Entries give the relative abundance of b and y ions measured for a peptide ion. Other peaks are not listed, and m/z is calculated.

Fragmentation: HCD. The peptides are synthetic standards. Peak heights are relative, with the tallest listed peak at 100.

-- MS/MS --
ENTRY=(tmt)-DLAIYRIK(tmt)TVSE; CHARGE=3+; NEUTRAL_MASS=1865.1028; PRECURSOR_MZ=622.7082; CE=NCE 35
mz,Relative,assignment
235.092,25,y2
345.197,75,b1
458.281,25,b2
481.287,25,b6 2+
529.318,100,b3
642.402,100,b4
761.464,100,y11 2+
792.466,25,y5

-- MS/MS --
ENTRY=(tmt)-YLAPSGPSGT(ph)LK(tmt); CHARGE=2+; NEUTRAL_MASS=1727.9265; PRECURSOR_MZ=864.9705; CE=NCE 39
mz,Relative,assignment
376.276,59,y1
393.234,100,b1
489.360,28,y2
506.318,95,b2
577.355,75,b3
674.407,3,b4
761.440,6,b5
818.461,9,b6
1002.546,3,b8
1059.567,3,b9

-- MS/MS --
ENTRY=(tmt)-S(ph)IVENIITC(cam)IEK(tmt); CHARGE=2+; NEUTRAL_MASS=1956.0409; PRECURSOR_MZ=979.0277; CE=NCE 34
mz,Relative,assignment
376.276,100,y1
397.169,49,b1
505.318,52,y2
510.253,3,b2
609.321,23,b3
618.402,25,y3
738.364,15,b4
778.433,34,y4
852.407,12,b5
879.481,65,y5
965.491,14,b6
992.565,50,y6
1078.575,5,b7
1105.649,17,y7
1219.692,24,y8
1348.734,24,y9
1447.803,17,y10
1452.737,2,b10
1560.887,8,y11

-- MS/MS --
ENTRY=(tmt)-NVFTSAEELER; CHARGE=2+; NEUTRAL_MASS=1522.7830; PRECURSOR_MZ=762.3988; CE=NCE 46
mz,Relative,assignment
175.119,85,y1
304.162,10,y2
344.213,100,b1
417.246,15,y3
443.282,55,b2
546.288,13,y4
590.350,29,b3
675.331,3,y5
691.398,17,b4
746.368,4,y6
778.430,17,b5
833.400,5,y7
849.467,9,b6
934.448,4,y8
978.509,8,b7
1081.516,3,y9
1107.552,2,b8
1180.584,2,y10

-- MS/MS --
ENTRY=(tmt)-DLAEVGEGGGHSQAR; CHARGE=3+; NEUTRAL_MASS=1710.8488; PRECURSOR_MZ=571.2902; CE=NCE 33
mz,Relative,assignment
175.119,5,y1
246.156,3,y2
299.656,12,y5 2+
345.197,4,b1
356.678,4,y7 2+
374.215,4,y3
385.189,32,y8 2+
458.281,12,b2
461.247,22,y4
478.221,24,y10 2+
527.755,5,y11 2+
529.318,33,b3
598.306,4,y5
626.312,5,b11 2+
655.327,10,y6
658.361,100,b4
712.349,17,y7
757.429,20,b5
769.370,50,y8
814.451,25,b6
898.413,12,y9
943.493,5,b7
955.434,41,y10
1000.515,3,b8

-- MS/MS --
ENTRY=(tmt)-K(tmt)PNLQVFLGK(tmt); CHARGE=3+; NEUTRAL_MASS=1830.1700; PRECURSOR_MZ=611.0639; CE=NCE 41
mz,Relative,assignment
294.218,12,b1 2+
342.744,2,b2 2+
376.276,14,y1
399.766,33,b3 2+
433.297,63,y2
456.308,29,b4 2+
520.337,100,b5 2+
546.381,39,y3
569.871,28,b6 2+
587.428,29,b1
643.405,11,b7 2+
693.450,44,y4
699.947,2,b8 2+
792.518,19,y5
798.524,7,b3
911.608,6,b4
920.577,5,y6
1033.661,2,y7
1039.666,8,b5
1138.735,2,b6
1244.756,8,y9
1285.803,1,b7

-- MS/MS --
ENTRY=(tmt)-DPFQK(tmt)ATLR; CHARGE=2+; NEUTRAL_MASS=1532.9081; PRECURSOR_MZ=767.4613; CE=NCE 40
mz,Relative,assignment
175.119,31,y1
288.203,6,y2
345.197,82,b1
389.251,4,y3
442.250,3,b2
460.288,6,y4
473.306,2,y6 2+
537.821,4,b5 2+
546.840,2,y7 2+
573.340,9,b6 2+
589.318,5,b3
595.366,87,y8 2+
623.863,6,b7 2+
680.405,3,b8 2+
717.377,7,b4
817.546,5,y5
945.604,5,y6
1074.635,3,b5
1092.673,4,y7
1189.725,100,y8
1246.720,2,b7

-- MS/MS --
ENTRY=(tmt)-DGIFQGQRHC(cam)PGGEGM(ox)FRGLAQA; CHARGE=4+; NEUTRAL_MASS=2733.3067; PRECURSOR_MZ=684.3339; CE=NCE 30
mz,Relative,assignment
218.114,11,y2
289.151,4,y3
345.197,10,b1
402.219,3,b2
423.561,4,b9 3+
476.905,19,b10 3+
509.256,4,b11 3+
515.303,24,b3
528.263,25,b12 3+
547.270,14,b13 3+
566.309,12,b8 2+
590.284,36,b14 3+
605.288,11,y12 2+
609.292,24,b15 3+
615.357,3,y6
634.839,46,b9 2+
653.814,11,y13 2+
658.303,11,b16 3+
714.854,49,b10 2+
759.360,4,b18 3+
762.426,7,y7
778.367,6,b19 3+
791.891,4,b12 2+
816.062,25,b20 3+
820.402,11,b13 2+
839.741,100,b21 3+
882.427,17,b22 3+
884.923,11,b14 2+
913.434,6,b15 2+
966.483,4,y9
1152.547,3,y11

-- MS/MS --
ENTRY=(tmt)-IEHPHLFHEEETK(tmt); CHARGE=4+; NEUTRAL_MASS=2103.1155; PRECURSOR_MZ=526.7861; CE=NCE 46
mz,Relative,assignment
239.165,1,y2 2+
305.182,9,b3 2+
343.254,33,b1
353.708,4,b4 2+
376.276,44,y1
414.231,1,b8 3+
422.237,56,b5 2+
472.297,100,b2
477.323,45,y2
478.779,21,b6 2+
501.259,3,y6 2+
552.314,9,b7 2+
606.366,24,y3
609.356,75,b3
620.843,1,b8 2+
706.409,4,b4
735.409,17,y4
843.467,5,b5
864.451,11,y5
956.552,2,b6
1001.510,3,y6
1103.620,1,b7
1148.578,2,y7

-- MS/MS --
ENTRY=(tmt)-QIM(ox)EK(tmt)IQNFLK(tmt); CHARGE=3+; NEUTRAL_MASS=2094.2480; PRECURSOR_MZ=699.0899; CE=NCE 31
mz,Relative,assignment
120.081,3,Imm-F
358.229,100,b1
376.276,100,y1
471.313,42,b2
489.360,70,y2
552.828,58,b5 2+
609.370,85,b6 2+
618.348,3,b3
636.428,61,y3
673.399,94,b7 2+
674.939,82,y7 2+
739.461,39,y8 2+
747.391,24,b4
750.471,91,y4
803.955,61,b9 2+
812.978,39,y9 2+
860.497,52,b10 2+
869.521,82,y10 2+
878.530,76,y5
991.614,36,y6

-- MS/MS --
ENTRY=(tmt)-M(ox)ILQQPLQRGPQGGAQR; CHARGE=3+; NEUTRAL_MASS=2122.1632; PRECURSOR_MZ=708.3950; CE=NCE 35
mz,Relative,assignment
175.119,100,y1
303.178,7,y2
357.188,9,y7 2+
374.215,2,y3
377.206,20,b1
385.699,2,y8 2+
431.236,7,y4
463.749,4,y9 2+
488.258,18,y5
490.290,20,b2
527.779,2,y10 2+
603.374,22,b3
616.316,11,y6
632.847,20,y12 2+
677.397,9,b9 2+
696.876,9,y13 2+
705.908,2,b10 2+
713.369,27,y7
731.432,20,b4
760.906,11,y14 2+
770.390,76,y8
817.448,22,y15 2+
818.464,36,b12 2+
859.491,20,b5
873.990,20,y16 2+
875.485,20,b14 2+
926.492,4,y9

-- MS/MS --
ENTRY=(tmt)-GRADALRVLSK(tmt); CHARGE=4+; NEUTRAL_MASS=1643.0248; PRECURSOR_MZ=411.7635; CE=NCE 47
mz,Relative,assignment
222.150,18,b2 2+
257.669,2,b3 2+
287.192,9,b1
315.182,100,b4 2+
323.865,7,b7 3+
350.701,21,b5 2+
356.887,1,b8 3+
376.276,18,y1
407.243,11,b6 2+
443.293,1,b2
463.308,36,y2
472.826,1,y6 2+
485.293,1,b7 2+
508.345,4,y7 2+
514.330,1,b3
565.858,2,y8 2+
576.392,10,y3
629.357,5,b4
675.460,3,y4
700.394,3,b5
813.478,3,b6

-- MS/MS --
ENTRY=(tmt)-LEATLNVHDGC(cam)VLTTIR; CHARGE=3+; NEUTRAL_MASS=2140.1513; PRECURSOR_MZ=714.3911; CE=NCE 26
mz,Relative,assignment
175.119,20,y1
288.203,4,y2
343.254,10,b1
389.251,4,y3
472.297,10,b2
490.298,10,y4
543.334,14,b3
554.322,17,b8 2+
586.298,48,y10 2+
611.835,33,b9 2+
635.832,6,y11 2+
640.346,10,b10 2+
644.382,41,b4
692.854,4,y12 2+
702.451,12,y6
720.361,13,b11 2+
757.466,36,b5
769.895,12,b12 2+
826.437,9,b13 2+
835.438,3,y15 2+
862.482,10,y7
871.509,96,b6
919.503,77,y8
970.577,59,b7
984.027,3,b16 2+
1034.530,100,y9
1171.589,46,y10
1270.657,7,y11
1384.700,3,y12

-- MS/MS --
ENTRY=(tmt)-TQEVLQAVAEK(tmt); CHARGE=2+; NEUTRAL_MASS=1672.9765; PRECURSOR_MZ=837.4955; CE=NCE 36
mz,Relative,assignment
331.218,37,b1
376.276,72,y1
459.276,30,b2
505.318,41,y2
576.355,76,y3
588.319,100,b3
675.424,46,y4
687.387,89,b4
746.461,56,y5
800.472,63,b5
874.520,43,y6
928.530,66,b6
987.604,46,y7
999.567,58,b7
1086.672,21,y8
1098.636,42,b8
1169.673,22,b9
1215.715,15,y9
1298.715,20,b10
1343.773,12,y10